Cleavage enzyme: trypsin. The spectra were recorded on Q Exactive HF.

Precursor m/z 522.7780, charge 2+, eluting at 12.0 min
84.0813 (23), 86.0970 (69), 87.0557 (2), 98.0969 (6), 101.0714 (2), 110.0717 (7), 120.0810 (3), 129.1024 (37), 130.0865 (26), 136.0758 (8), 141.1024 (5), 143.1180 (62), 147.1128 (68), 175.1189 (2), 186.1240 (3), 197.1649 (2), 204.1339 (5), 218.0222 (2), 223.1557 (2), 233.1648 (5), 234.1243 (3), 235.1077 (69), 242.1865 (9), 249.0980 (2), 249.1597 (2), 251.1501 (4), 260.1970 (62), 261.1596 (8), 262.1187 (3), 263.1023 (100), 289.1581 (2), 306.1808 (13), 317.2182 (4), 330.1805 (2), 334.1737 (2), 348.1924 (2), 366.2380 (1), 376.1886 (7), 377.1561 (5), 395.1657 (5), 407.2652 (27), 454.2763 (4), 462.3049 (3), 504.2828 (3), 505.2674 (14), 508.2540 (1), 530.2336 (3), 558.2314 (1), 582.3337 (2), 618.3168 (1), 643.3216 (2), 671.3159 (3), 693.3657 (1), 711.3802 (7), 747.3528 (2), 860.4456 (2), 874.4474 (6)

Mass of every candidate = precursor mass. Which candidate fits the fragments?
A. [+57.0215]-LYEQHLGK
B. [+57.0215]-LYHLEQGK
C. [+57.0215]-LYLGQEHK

Candidate A. Compare the matched b and y ions: 8 for A, 5 for B and 5 for C.

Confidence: strong
Fragment matches: 84.0813 = immonium K-NH3 | 86.0970 = immonium L/I | 101.0714 = immonium Q | 110.0717 = immonium H | 129.1024 = y1-H2O | 130.0865 = y1-NH3 | 136.0758 = immonium Y | 143.1180 = a1 | 147.1128 = y1 | 186.1240 = y2-H2O | 204.1339 = y2 | 306.1808 = a2 | 317.2182 = y3 | 334.1737 = b2 | 377.1561 = internal EQH-H2O | 395.1657 = internal EQH | 454.2763 = y4 | 508.2540 = internal EQHL | 558.2314 = internal YEQH | 582.3337 = y5 | 693.3657 = y6-H2O | 711.3802 = y6 | 874.4474 = y7